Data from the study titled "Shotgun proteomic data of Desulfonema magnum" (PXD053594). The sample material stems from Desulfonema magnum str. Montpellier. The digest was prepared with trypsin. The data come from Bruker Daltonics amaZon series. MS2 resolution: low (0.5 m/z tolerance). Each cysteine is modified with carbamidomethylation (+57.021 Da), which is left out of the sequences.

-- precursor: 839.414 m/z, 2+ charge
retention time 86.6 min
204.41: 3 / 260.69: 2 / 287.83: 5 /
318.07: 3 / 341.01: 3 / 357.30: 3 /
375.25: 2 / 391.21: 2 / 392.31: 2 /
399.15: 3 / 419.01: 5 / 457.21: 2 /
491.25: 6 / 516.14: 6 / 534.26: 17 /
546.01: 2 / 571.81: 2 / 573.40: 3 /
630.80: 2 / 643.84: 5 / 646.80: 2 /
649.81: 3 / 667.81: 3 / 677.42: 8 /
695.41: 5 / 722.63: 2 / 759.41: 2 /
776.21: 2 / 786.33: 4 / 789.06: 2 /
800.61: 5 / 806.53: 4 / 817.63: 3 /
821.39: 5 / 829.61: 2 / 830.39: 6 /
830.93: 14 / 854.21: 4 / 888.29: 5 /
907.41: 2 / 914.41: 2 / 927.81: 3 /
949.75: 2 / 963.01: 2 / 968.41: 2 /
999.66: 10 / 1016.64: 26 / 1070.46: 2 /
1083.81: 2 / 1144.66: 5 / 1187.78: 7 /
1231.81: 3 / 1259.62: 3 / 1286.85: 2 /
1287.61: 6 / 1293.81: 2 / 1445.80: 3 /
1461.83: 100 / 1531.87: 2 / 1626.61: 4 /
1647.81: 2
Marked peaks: 392.31 y3 +MNK | 491.25 y4 +V | 677.42 y6 +SV | 806.53 y7 +E | 1016.64 y9 +PL | 1144.66 y10 +K | 1259.62 y11 +D | 1461.83 y13 +AM | 789.06 y14²⁺ +D | 534.26 b5 | 759.41 b7 +KP | 1187.78 b11 | 1286.85 b12 +V | 1531.87 b14 +MN | 375.25 y3-NH3 | 999.66 y9-NH3 | 516.14 b5-H2O | 1070.46 b10-H2O | 391.21 a4
Call: TDAMDKPLESVVMNK (99%)
Formula: C70H120N18O25S2
Calculated mass: 1676.8113 Da
Intensity explained: 59%
Bond coverage: 11 of 14
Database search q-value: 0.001
Protein: Peptidyl-prolyl cis-trans isomerase (dnm_077980, A0A975GS71)
Position in protein: 155-169
Protein's organism: Desulfonema magnum